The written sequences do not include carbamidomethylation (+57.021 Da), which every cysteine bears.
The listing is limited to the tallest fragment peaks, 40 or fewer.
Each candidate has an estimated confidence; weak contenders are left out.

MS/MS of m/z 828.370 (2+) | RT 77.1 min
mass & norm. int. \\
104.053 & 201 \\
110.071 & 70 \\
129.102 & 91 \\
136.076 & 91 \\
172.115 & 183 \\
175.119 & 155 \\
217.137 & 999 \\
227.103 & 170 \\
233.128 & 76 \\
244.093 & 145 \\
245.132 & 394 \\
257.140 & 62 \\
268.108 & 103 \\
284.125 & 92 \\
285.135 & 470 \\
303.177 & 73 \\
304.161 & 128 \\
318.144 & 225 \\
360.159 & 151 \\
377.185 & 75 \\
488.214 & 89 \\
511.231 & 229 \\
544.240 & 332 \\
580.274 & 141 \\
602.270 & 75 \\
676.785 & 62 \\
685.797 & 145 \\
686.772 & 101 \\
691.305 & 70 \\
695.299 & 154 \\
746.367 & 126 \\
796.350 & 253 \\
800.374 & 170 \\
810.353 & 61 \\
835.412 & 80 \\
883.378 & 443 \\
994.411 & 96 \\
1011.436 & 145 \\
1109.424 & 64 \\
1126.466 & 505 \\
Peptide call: [Acetyl]-DKMLDQSTDFEER, 0.98
Modifications: acetylation on the N-terminus; Calculated monoisotopic mass: 1654.7145 Da; Explained intensity: 37%; Bonds covered: 9 of 12; Protein: Smoothelin (SMTN, P53814); Location: 593-605; Measured neutral mass: 1654.725 Da; Order not shown by the fragments: D1-K2, M3-L4, F10-E11
Annotated peaks: 175.119 = y1, 304.161 = y2, 580.274 = y4, 695.299 = y5, 796.350 = y6, 883.378 = y7, 1011.436 = y8, 1126.466 = y9, 685.797 = y11²⁺, 676.785 = b11²⁺, 994.411 = y8-NH3, 1109.424 = y9-NH3, 360.159 = internal-MLD, 488.214 = internal-MLDQ, 104.053 = M immonium

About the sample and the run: The biological source of the sample is Homo sapiens. Sample details: material: prostate tissue, formalin-fixed paraffin-embedded; method: Super-SILAC spike-in standard, SAX fractionation, Q Exactive; extract: whole cell protein extract, FASP digest. The experiment used HCD for fragmentation.